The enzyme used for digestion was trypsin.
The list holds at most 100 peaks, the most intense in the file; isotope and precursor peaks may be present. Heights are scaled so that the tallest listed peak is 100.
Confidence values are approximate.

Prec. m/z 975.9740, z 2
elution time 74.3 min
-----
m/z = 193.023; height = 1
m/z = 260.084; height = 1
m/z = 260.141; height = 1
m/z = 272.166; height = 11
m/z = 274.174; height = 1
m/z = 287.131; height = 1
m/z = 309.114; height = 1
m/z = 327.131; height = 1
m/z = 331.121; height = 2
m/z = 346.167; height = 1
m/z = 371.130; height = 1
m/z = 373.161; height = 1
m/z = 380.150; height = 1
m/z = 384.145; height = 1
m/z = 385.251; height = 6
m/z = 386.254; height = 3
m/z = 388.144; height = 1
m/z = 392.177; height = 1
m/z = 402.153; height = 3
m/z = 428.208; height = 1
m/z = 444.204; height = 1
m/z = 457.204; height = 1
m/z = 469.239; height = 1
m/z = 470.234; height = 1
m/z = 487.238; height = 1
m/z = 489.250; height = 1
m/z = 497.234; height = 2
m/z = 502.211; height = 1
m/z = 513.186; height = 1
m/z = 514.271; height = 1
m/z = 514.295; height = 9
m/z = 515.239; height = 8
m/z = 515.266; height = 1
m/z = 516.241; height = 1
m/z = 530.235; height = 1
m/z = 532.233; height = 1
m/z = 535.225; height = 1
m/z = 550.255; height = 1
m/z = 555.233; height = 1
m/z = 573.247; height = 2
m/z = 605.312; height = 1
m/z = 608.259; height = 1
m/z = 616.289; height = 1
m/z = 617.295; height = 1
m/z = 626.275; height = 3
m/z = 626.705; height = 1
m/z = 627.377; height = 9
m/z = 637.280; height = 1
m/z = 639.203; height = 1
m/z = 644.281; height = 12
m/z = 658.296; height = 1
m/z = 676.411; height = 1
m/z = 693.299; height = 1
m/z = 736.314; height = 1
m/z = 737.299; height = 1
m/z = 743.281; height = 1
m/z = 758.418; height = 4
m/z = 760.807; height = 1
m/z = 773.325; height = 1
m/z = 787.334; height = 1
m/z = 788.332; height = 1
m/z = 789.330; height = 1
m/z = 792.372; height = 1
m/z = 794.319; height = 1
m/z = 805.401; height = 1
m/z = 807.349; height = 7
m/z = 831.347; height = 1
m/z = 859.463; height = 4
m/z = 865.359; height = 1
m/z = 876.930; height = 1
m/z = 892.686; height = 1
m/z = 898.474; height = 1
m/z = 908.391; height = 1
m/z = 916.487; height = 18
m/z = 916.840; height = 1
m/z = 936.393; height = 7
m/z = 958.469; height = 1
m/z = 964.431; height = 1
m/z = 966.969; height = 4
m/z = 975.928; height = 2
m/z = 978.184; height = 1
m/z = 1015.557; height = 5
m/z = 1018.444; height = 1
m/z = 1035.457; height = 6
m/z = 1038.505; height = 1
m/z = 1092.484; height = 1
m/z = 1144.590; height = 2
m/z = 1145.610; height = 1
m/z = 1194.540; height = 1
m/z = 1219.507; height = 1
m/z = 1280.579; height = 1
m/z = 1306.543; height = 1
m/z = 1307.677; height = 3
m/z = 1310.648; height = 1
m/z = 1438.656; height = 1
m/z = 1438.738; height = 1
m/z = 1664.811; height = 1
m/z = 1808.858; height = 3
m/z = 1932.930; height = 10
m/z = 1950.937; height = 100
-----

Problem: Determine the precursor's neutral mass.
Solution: First m/z − 1.00728, then × 2: 1949.933 Da.

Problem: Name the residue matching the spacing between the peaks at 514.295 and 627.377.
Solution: Taking the difference yields 113.082, in agreement with leucine or isoleucine (L/I), residue mass 113.084.

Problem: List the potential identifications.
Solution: AAGSDLEYEVGTMIEIPR
Estimated probability: 99%
Could also be: none

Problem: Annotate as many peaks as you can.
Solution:
ion	m/z
p	1950.937
y8	916.487
b7	644.281
y2	272.166
y4	514.295
y5	627.377
b6	515.239
b8	807.349
b9	936.393
b10	1035.457
y3	385.251
y9	1015.557
y7	859.463
y6	758.418
p-H2O²⁺	966.969
y11	1307.677
b5	402.153
y3 iso1	386.254
y16	1808.858
b7-H2O	626.275
y10	1144.590
b6-H2O	497.234
int AGSD	331.121
b5-H2O	384.145
b11	1092.484
y14	1664.811
a7	616.289
b6 iso1	516.241
a7 iso1	617.295
int YEV	392.177
a9	908.391
b4	287.131
int GSD	260.084
b13-H2O	1306.543
y8-H2O	898.474

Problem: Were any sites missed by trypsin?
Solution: None present.

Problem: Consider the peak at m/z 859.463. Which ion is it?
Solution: m/z 859.463: y7, the last 7 residues (TMIEIPR), charge 1+.

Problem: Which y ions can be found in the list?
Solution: y2, y3, y4, y5, y6, y7, y8, y9, y10, y11, y14 and y16.

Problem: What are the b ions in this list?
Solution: b4, b5, b6, b7, b8, b9, b10 and b11.